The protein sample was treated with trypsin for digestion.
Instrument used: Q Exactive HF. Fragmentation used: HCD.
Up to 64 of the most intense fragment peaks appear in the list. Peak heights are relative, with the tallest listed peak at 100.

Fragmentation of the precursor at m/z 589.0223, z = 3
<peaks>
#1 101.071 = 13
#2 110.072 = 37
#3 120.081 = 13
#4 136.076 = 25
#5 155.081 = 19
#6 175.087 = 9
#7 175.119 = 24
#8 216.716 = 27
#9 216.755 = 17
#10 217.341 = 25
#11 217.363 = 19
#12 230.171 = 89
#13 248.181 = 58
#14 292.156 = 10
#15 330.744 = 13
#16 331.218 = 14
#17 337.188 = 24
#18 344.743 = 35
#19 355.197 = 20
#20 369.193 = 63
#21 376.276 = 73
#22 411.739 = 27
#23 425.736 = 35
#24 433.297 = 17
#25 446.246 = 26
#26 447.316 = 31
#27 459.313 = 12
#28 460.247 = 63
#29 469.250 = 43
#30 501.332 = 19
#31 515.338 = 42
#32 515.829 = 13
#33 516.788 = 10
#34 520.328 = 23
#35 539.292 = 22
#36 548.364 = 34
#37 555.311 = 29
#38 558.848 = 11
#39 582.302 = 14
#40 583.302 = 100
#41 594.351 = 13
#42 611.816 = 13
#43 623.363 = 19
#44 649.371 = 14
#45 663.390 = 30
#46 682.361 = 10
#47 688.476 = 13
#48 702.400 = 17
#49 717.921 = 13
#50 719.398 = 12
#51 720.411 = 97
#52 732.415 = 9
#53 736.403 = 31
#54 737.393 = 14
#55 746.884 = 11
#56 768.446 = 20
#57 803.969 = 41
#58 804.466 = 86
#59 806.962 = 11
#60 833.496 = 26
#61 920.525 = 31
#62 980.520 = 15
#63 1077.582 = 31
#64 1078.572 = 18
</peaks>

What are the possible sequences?
(+229.16)-TK(+229.16)PPFSESGK(+229.16)
Match probability: 0.99

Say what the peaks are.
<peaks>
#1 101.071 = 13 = ?
#2 110.072 = 37 = ?
#3 120.081 = 13 = immonium F
#4 136.076 = 25 = ?
#5 155.081 = 19 = ?
#6 175.087 = 9 = ?
#7 175.119 = 24 = ?
#8 216.716 = 27 = ?
#9 216.755 = 17 = ?
#10 217.341 = 25 = ?
#11 217.363 = 19 = ?
#12 230.171 = 89 = intact tag
#13 248.181 = 58 = ?
#14 292.156 = 10 = ?
#15 330.744 = 13 = ?
#16 331.218 = 14 = b1
#17 337.188 = 24 = ?
#18 344.743 = 35 = b2^2
#19 355.197 = 20 = ?
#20 369.193 = 63 = ?
#21 376.276 = 73 = y1
#22 411.739 = 27 = ?
#23 425.736 = 35 = ?
#24 433.297 = 17 = y2
#25 446.246 = 26 = ?
#26 447.316 = 31 = ?
#27 459.313 = 12 = ?
#28 460.247 = 63 = ?
#29 469.250 = 43 = ?
#30 501.332 = 19 = ?
#31 515.338 = 42 = ?
#32 515.829 = 13 = ?
#33 516.788 = 10 = ?
#34 520.328 = 23 = y3
#35 539.292 = 22 = y8^2
#36 548.364 = 34 = ?
#37 555.311 = 29 = ?
#38 558.848 = 11 = b6^2
#39 582.302 = 14 = ?
#40 583.302 = 100 = ?
#41 594.351 = 13 = ?
#42 611.816 = 13 = ?
#43 623.363 = 19 = b7^2
#44 649.371 = 14 = y4
#45 663.390 = 30 = ?
#46 682.361 = 10 = ?
#47 688.476 = 13 = b2
#48 702.400 = 17 = ?
#49 717.921 = 13 = y9^2
#50 719.398 = 12 = ?
#51 720.411 = 97 = ?
#52 732.415 = 9 = ?
#53 736.403 = 31 = y5
#54 737.393 = 14 = ?
#55 746.884 = 11 = ?
#56 768.446 = 20 = ?
#57 803.969 = 41 = ?
#58 804.466 = 86 = ?
#59 806.962 = 11 = ?
#60 833.496 = 26 = ?
#61 920.525 = 31 = ?
#62 980.520 = 15 = y7
#63 1077.582 = 31 = y8
#64 1078.572 = 18 = ?
</peaks>